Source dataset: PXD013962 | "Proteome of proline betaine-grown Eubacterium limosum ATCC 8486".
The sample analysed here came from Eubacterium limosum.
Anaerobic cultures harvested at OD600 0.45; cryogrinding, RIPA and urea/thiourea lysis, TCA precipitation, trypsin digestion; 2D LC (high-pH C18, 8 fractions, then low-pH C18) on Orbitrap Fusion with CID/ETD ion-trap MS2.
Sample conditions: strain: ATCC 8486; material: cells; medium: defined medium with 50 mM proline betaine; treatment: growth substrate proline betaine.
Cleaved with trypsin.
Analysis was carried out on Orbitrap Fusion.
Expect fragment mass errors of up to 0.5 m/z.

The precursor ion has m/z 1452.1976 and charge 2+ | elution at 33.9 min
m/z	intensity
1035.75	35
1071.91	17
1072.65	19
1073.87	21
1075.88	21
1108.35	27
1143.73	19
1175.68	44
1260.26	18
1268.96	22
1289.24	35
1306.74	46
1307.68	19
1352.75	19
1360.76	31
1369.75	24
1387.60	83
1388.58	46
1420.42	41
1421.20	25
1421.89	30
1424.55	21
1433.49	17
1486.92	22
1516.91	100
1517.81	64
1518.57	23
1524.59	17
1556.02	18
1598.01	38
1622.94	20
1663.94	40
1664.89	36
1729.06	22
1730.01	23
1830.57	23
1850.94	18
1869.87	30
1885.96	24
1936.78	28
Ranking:
1. LAALGQNDTDLQM(ox)PIMTNVGDEAWGVK - 0.60
Neutral mass: 2902.381 Da
What each peak is: {"1175.68": "y_11", "1306.74": "y_12", "1516.91": "y_14", "1663.94": "y_15", "1598.01": "b_15", "1729.06": "b_16", "1369.75": "b_13-H2O", "1307.68": "y_12 M+1", "1517.81": "y_14 M+1", "1664.89": "y_15 M+1", "1730.01": "b_16 M+1"}